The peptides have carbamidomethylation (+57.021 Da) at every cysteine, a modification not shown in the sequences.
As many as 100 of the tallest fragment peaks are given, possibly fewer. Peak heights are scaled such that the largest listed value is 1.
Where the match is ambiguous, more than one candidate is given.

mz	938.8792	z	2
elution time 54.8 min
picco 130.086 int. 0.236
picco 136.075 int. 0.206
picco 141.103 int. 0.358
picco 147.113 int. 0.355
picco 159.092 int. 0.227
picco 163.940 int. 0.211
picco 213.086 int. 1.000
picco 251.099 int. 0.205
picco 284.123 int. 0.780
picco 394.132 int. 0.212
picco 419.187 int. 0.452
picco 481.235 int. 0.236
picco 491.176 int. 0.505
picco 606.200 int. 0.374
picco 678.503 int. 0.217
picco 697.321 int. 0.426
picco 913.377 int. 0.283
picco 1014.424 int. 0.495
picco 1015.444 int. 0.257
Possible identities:
  APDYDDWTSESENGYK, probable, 90%
PTMs: none
Precursor error: +0.2 ppm
Intensity explained: 78%
Protein match: Aspartate--ammonia ligase (asnA, Q97NQ0)
Location: 215-230
Stretches of unproven order: A1-D3, Y4-W7, S9-E10, S11-E12, N13-Y15
Marked peaks:
  147.113 y1
  481.235 y4
  697.321 y6
  913.377 y8
  1014.424 y9
  284.123 b3
  130.086 y1-NH3
  141.103 a2
  213.086 int. PD
  491.176 int. PDYD
  606.200 int. PDYDD
  136.075 imm Y
  159.092 imm W

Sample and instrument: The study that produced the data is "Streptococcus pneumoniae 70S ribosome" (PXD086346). Sample from Streptococcus pneumoniae TIGR4. The sample: strain: TIGR4; material: purified 70S ribosome; extract: in-gel trypsin digest, three gel slices. Peptides were generated by digestion with trypsin. Acquisition was done on Q Exactive HF.